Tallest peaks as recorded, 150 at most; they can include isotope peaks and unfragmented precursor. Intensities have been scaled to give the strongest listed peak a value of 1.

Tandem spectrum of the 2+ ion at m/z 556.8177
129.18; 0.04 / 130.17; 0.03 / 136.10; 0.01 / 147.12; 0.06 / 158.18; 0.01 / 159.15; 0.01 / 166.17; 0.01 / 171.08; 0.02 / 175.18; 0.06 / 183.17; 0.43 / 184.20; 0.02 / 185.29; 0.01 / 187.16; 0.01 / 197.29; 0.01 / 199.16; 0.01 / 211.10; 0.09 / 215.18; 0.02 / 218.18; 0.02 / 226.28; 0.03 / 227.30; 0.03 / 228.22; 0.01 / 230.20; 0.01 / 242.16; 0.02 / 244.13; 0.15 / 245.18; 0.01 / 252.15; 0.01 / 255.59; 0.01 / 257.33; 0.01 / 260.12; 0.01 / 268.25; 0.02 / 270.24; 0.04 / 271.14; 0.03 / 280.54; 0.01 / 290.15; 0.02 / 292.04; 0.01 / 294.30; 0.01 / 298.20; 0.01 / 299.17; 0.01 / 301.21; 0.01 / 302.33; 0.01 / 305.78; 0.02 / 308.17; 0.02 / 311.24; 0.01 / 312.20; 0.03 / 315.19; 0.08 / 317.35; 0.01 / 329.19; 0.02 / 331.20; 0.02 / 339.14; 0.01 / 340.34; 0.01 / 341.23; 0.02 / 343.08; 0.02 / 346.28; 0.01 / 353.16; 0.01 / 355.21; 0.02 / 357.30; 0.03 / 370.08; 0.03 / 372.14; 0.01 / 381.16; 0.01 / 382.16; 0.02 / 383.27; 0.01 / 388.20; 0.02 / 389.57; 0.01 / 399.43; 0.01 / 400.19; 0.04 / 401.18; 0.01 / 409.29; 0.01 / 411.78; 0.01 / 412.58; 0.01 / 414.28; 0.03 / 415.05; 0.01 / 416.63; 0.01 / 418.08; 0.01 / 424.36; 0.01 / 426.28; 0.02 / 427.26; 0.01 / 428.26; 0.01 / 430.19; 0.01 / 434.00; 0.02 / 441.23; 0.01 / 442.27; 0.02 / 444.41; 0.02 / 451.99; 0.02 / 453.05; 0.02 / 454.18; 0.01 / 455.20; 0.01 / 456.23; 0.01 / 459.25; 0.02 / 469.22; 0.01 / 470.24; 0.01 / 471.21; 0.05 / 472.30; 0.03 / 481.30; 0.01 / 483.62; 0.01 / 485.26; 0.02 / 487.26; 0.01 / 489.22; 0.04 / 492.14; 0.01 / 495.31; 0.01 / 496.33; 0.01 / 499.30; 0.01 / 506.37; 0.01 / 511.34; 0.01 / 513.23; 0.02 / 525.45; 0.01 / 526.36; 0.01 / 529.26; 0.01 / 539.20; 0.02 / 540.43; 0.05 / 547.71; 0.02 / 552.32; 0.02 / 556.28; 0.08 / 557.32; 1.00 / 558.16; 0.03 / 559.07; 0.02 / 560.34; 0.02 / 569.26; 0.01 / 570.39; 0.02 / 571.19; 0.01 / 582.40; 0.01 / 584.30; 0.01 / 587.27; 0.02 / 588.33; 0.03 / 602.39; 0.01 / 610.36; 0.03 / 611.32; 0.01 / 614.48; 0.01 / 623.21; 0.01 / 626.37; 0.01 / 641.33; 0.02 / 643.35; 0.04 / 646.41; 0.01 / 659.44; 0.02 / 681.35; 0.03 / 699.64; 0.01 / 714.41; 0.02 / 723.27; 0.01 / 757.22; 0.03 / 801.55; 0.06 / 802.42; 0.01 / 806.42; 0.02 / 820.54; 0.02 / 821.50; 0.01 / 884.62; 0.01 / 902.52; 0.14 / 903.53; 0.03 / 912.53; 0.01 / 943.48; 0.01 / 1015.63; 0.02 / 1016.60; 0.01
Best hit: PITSASAAVAPK
Estimated confidence: confident
Mods: none
Molecular formula: C49H85N13O16
Calculated mass: 1111.6237 Da
Matched intensity: 31%
Bonds covered: 10 of 11
Source protein: Cytochrome P450 4F11 (CYP4F11, Q9HBI6)
Residues: 109-120
Measured neutral mass: 1111.621 Da
Order not fixed by the main ion series: S6-A7
Labelled peaks:
147.12 → y1
244.13 → y2
315.19 → y3
414.28 → y4
485.26 → y5
643.35 → y7
714.41 → y8
801.55 → y9
902.52 → y10
1015.63 → y11
211.10 → b2
312.20 → b3
129.18 → y1-H2O
298.20 → y3-NH3
610.36 → b7-H2O
681.35 → b8-H2O
183.17 → a2
442.27 → a5
611.32 → b7-H2O M+1
802.42 → y9 M+1
903.53 → y10 M+1
1016.60 → y11 M+1

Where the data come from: Taxon: Homo sapiens. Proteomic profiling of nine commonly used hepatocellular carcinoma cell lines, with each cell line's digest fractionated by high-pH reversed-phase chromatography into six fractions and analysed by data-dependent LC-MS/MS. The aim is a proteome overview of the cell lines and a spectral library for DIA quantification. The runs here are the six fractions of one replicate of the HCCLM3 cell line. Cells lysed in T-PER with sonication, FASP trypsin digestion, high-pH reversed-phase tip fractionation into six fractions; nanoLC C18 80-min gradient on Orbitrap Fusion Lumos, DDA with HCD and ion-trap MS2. Sample conditions: run type: fraction series; strain: HCCLM3; material: cultured cells; health: hepatocellular carcinoma; medium: DMEM with 10% fetal bovine serum; extract: whole-cell lysate tryptic peptides, high-pH reversed-phase fractionated; fraction: 4. The proteins underwent trypsin digestion. Tandem mass spectra were obtained by HCD. Low-resolution MS/MS; allow 0.5 m/z on fragment masses.